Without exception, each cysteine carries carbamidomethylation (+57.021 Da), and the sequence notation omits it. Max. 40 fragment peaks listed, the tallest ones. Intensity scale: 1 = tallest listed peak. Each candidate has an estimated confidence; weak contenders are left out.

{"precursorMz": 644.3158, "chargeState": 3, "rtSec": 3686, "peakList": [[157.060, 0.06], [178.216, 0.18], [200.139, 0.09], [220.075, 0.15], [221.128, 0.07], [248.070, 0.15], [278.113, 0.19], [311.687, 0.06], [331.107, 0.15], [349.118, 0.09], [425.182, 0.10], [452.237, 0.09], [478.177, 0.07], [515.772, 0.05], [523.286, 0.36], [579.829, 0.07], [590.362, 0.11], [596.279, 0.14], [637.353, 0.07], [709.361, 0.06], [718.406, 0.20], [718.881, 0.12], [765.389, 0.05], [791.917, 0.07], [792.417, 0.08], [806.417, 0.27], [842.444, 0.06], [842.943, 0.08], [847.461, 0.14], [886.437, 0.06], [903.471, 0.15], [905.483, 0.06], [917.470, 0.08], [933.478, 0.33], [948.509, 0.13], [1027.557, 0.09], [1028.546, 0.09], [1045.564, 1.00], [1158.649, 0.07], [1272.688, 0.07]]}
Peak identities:
m/z 590.36: y5
m/z 847.46: y7
m/z 948.51: y8
m/z 1045.56: y9
m/z 523.29: y9(2+)
m/z 1158.65: y10
m/z 579.83: y10(2+)
m/z 1272.69: y11
m/z 791.92: y13(2+)
m/z 842.44: y14(2+)
m/z 248.07: b2
m/z 349.12: b3
m/z 200.14: y3-17(2+)
m/z 1027.56: y9-18
m/z 1028.55: y9-17
m/z 331.11: b3-18
m/z 478.18: b4-18
m/z 220.08: a2
m/z 278.11: internal YN
m/z 425.18: internal FYN
m/z 792.42: y13(2+)+i
m/z 842.94: y14(2+)+i
ID: CSTFYNLPTEQSSLRK
Est. probability: 0.99
Formula: C83H131N23O28S; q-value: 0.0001; Protein match: Complement C3 (LOC714514, A0A5F7ZKP5); Species: Macaca mulatta; Order taken from the database: C1-S2, F4-Y5, E10-Q11, S12-K16

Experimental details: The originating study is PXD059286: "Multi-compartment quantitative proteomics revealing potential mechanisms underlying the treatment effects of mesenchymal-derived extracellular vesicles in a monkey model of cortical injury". The sample was obtained from Macaca mulatta. Experimental condition: material: depleted plasma; health: cortical injury of primary motor cortex; time: 14 days after injury (before second infusion). enzyme=trypsin. Fragmentation was carried out by HCD, with Orbitrap Fusion Lumos as the instrument.